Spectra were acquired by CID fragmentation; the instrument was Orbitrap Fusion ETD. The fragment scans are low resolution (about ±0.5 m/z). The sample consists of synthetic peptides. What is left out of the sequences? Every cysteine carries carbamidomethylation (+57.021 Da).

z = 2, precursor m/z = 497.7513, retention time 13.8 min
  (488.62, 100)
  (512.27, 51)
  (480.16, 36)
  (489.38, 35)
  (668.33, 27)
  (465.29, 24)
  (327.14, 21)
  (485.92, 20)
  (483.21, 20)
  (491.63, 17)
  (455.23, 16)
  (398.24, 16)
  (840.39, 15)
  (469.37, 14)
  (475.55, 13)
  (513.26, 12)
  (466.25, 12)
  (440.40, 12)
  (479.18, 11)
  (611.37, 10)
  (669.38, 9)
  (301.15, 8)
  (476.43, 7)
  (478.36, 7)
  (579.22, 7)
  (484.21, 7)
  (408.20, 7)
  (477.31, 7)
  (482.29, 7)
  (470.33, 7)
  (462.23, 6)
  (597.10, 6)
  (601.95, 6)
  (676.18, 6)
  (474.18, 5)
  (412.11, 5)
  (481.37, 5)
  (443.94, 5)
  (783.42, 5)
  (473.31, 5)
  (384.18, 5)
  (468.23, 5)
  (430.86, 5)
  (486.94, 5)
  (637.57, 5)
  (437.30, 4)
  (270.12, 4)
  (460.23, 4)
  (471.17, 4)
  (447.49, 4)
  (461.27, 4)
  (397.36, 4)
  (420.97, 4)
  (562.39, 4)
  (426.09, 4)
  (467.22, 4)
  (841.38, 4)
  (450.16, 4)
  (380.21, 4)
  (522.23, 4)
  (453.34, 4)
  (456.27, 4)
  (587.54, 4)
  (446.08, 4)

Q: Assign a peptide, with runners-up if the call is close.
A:
1. GPGDGVGGPPGK | 99%

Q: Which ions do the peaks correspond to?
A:
mz,ion
301.15,y3 +PGK
398.24,y4 +P
455.23,y5 +G
512.27,y6 +G
611.37,y7 +V
668.33,y8 +G
783.42,y9 +D
840.39,y10 +G
469.37,y11++ +P
327.14,b4
384.18,b5 +G
483.21,b6 +V
380.21,y4-H2O
465.29,b6-H2O
522.23,b7-H2O
579.22,b8-H2O
488.62,precursor-H2O++
456.27,y5 isotope
484.21,b6 isotope
513.26,y6 isotope
669.38,y8 isotope
841.38,y10 isotope

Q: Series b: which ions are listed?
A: b4, b5 and b6.

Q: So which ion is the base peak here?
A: What appears at m/z 488.62 is precursor-H2O++, namely the whole peptide after loss of water.

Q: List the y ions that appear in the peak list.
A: y3, y4, y5, y6, y7, y8, y9, y10 and y11.